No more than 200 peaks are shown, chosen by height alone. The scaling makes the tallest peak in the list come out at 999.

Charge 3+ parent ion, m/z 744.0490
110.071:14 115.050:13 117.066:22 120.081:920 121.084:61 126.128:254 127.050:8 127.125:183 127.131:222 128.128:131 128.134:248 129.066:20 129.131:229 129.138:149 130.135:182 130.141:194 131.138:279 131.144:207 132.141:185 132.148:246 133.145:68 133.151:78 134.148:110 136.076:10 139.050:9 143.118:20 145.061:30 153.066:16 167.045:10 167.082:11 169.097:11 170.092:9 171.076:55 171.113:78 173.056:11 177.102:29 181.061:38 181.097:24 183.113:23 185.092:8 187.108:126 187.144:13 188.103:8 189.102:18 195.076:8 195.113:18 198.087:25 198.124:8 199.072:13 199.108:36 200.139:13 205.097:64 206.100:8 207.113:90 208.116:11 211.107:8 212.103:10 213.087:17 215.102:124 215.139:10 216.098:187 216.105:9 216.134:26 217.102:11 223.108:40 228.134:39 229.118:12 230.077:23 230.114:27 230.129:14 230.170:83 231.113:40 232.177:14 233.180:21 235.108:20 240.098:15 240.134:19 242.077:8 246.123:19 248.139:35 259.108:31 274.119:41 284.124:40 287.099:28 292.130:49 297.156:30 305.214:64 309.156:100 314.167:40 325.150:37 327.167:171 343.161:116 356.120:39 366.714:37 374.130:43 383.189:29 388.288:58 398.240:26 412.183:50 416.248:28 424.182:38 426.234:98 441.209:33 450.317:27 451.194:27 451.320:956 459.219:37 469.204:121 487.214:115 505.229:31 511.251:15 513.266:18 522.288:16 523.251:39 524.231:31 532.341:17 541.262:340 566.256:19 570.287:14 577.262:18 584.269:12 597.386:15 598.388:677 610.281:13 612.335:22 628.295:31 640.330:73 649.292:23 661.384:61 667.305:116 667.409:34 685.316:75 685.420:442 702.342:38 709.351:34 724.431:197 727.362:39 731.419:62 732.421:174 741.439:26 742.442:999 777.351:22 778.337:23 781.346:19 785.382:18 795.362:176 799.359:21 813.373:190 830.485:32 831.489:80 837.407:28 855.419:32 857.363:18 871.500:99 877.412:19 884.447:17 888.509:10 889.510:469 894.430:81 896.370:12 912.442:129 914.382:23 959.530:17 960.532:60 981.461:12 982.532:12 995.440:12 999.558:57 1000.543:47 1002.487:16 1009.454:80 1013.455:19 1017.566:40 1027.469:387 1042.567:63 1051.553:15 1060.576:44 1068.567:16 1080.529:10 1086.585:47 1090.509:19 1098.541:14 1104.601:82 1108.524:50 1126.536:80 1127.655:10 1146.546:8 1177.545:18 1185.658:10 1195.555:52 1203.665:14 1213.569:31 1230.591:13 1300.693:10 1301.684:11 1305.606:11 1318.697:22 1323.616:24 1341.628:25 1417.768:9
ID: LGGDGSPTQVDVSQFGSFK(+304.21) (99%)
Molecular formula: C92[13C]7H153N23[15N]2O33
Theoretical neutral mass: 2229.1238 Da
Backbone bonds with an ion: 16 of 18
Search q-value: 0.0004
Protein: Microtubule-associated protein 1B (Map1b, P15205)
Taxon: Rattus norvegicus
Order taken from the database: L1-G2, G5-S6
Ions assigned: 451.320 -> y1 | 598.388 -> y2 | 685.420 -> y3 | 742.442 -> y4 | 889.510 -> y5 | 1017.566 -> y6 | 1104.601 -> y7 | 1203.665 -> y8 | 1318.697 -> y9 | 1417.768 -> y10 | 171.113 -> b2 | 228.134 -> b3 | 343.161 -> b4 | 487.214 -> b6 | 584.269 -> b7 | 685.316 -> b8 | 813.373 -> b9 | 912.442 -> b10 | 1027.469 -> b11 | 1126.536 -> b12 | 1213.569 -> b13 | 1341.628 -> b14 | 667.409 -> y3-H2O | 724.431 -> y4-H2O | 871.500 -> y5-H2O | 999.558 -> y6-H2O | 1000.543 -> y6-NH3 | 1086.585 -> y7-H2O | 1185.658 -> y8-H2O | 1300.693 -> y9-H2O | 325.150 -> b4-H2O | 469.204 -> b6-H2O | 566.256 -> b7-H2O | 667.305 -> b8-H2O | 795.362 -> b9-H2O | 894.430 -> b10-H2O | 1009.454 -> b11-H2O | 1108.524 -> b12-H2O | 1195.555 -> b13-H2O | 1323.616 -> b14-H2O | 143.118 -> a2 | 200.139 -> a3 | 459.219 -> a6 | 785.382 -> a9 | 884.447 -> a10 | 1098.541 -> a12 | 115.050 -> GG internal | 117.066 -> GS-CO internal | 127.050 -> GS-H2O internal | 145.061 -> GS internal | 167.082 -> SP-H2O internal | 169.097 -> VS-H2O internal | 173.056 -> GD internal | 177.102 -> FG-CO internal | 181.097 -> PT-H2O internal | 185.092 -> SP internal | 187.108 -> VS internal | 188.103 -> SQ-CO internal | 198.087 -> SQ-H2O internal | 199.108 -> PT internal | 205.097 -> FG internal | 207.113 -> SF-CO internal | 212.103 -> TQ-H2O internal | 215.102 -> VD internal | 216.098 -> SQ internal | 230.077 -> GGD internal | 230.114 -> TQ internal | 235.108 -> SF internal | 274.119 -> FGS-H2O internal | 287.099 -> GGDG internal | 292.130 -> FGS internal | 309.156 -> PTQ-H2O internal | 327.167 -> PTQ internal | 426.234 -> PTQV internal | 541.262 -> PTQVD internal | 640.330 -> PTQVDV internal | 120.081 -> Imm-F | 305.214 -> intact tag | 126.128 -> reporter ion | 127.125 -> reporter ion | 127.131 -> reporter ion | 128.128 -> reporter ion | 128.134 -> reporter ion | 129.131 -> reporter ion | 129.138 -> reporter ion | 130.135 -> reporter ion | 130.141 -> reporter ion | 131.138 -> reporter ion | 131.144 -> reporter ion | 132.141 -> reporter ion | 132.148 -> reporter ion | 133.145 -> reporter ion | 133.151 -> reporter ion | 134.148 -> reporter ion | 121.084 -> Imm-F iso1 | 206.100 -> FG internal iso1 | 208.116 -> SF-CO internal iso1 | 216.105 -> VD internal iso1 | 217.102 -> SQ internal iso1

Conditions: The sample originates from Rattus norvegicus. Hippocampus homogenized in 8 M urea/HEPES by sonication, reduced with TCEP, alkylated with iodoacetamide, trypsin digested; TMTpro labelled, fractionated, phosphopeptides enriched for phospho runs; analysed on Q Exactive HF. Proteins were proteolysed with trypsin. Tandem mass spectra were obtained on Q Exactive HF.